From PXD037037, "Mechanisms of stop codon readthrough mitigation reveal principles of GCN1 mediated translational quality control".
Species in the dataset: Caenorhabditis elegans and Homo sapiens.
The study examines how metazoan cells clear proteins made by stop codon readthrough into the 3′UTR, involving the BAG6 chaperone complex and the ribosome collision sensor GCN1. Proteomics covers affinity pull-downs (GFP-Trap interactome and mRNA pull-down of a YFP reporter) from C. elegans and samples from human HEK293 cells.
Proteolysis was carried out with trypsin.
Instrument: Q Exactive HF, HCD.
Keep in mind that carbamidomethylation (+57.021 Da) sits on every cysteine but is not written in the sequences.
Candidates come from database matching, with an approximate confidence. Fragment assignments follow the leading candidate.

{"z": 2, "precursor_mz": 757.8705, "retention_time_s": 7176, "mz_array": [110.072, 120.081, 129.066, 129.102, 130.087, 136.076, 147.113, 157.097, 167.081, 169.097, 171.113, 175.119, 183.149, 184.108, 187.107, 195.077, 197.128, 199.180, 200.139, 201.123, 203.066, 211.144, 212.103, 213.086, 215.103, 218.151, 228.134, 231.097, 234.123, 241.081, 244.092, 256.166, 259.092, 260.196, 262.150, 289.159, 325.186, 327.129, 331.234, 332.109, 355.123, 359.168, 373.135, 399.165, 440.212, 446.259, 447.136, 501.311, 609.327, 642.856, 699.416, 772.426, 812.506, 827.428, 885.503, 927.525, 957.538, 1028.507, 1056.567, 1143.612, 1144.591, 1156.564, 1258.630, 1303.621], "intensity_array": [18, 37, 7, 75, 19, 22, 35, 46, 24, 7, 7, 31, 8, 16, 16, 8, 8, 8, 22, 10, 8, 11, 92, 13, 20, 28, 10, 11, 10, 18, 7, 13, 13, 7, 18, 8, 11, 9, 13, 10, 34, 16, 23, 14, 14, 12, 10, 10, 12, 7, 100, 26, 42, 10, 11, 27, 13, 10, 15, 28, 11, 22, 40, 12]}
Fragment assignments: 147.113 (y1 +K) | 218.151 (y2 +A) | 331.234 (y3 +I) | 446.259 (y4 +D) | 609.327 (y5 +Y) | 827.428 (y7 +AF) | 1028.507 (y9 +SN) | 1156.564 (y11 +GA) | 1303.621 (y12 +F) | 212.103 (b2 +PN) | 359.168 (b3 +F) | 129.102 (y1-H2O) | 130.087 (y1-NH3) | 200.139 (y2-H2O) | 201.123 (y2-NH3) | 195.077 (b2-NH3) | 399.165 (b4-NH3) | 184.108 (a2) | 120.081 (imm F) | 136.076 (imm Y)
Peptide candidates:
1. PNFGASNAFYDIAK (firm)
Mass error: +4.2 ppm
Explained intensity: 38%
Backbone bonds with an ion: 9 of 13
Order not shown by the fragments: P1-N2, G4-A5, S6-N7, A8-F9